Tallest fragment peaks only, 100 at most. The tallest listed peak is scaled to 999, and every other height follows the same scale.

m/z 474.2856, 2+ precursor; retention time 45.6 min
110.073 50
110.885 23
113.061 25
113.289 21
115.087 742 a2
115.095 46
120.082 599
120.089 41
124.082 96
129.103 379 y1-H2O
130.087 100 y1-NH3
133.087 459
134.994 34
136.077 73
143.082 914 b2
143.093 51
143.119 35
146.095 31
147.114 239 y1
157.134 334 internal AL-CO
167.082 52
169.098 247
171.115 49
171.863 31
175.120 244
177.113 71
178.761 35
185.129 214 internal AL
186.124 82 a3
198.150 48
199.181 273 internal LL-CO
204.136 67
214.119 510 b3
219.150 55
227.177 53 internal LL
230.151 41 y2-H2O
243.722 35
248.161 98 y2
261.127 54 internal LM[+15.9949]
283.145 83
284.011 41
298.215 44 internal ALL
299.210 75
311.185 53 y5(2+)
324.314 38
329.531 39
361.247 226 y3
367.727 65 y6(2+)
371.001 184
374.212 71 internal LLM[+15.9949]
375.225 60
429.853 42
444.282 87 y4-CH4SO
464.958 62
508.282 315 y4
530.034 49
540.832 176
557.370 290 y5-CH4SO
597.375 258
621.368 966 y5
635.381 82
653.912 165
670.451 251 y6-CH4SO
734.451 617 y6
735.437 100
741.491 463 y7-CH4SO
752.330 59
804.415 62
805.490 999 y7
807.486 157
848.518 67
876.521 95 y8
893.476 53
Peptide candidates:
* AAALLM[+15.9949]LTK, firm, 99%
Formula: C42H78N10O12S | Intensity explained: 66% | Bond coverage: 8 of 8 | Protein: Cyclin-D1-binding protein 1 (CCNDBP1, O95273) | Location: 171-179 | Taxon: Homo sapiens | Precursor neutral mass: 946.557 Da | Order not shown by the fragments: none

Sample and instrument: The sample comes from Homo sapiens. Proteolytic enzyme: trypsin. Method used for fragmentation: HCD.